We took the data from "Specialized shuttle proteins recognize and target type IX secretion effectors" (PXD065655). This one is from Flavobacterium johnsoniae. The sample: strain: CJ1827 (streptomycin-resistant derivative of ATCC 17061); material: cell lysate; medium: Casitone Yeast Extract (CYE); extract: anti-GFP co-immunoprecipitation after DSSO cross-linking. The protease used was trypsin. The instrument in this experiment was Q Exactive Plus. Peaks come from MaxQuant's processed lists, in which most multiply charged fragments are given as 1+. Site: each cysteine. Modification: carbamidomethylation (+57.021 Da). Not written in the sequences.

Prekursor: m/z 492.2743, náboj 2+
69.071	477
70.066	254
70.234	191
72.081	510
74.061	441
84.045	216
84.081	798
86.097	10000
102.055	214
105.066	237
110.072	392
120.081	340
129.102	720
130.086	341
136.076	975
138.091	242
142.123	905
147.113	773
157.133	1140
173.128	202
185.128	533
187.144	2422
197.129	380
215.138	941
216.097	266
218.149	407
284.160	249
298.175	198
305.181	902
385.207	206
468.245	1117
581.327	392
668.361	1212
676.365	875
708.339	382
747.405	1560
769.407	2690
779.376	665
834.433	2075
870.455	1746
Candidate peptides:
* ITTSIYSAK | 99%
Theoretical neutral mass: 982.5335 Da | Error: +0.5 ppm | Intensity explained: 69% | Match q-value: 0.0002 | Observed mass: 982.534 Da | Residues the ladder does not order: none
Ion assignments: [(74.06, "imm T"), (84.08, "imm K-NH3"), (86.10, "imm L/I"), (129.10, "y1-H2O"), (130.09, "y1-NH3"), (136.08, "imm Y"), (147.11, "y1"), (187.14, "a2"), (197.13, "b2-H2O"), (215.14, "b2"), (218.15, "y2"), (298.18, "b3-H2O"), (305.18, "y3"), (385.21, "y7^2+"), (468.25, "y4"), (581.33, "y5"), (668.36, "y6"), (769.41, "y7"), (870.46, "y8")]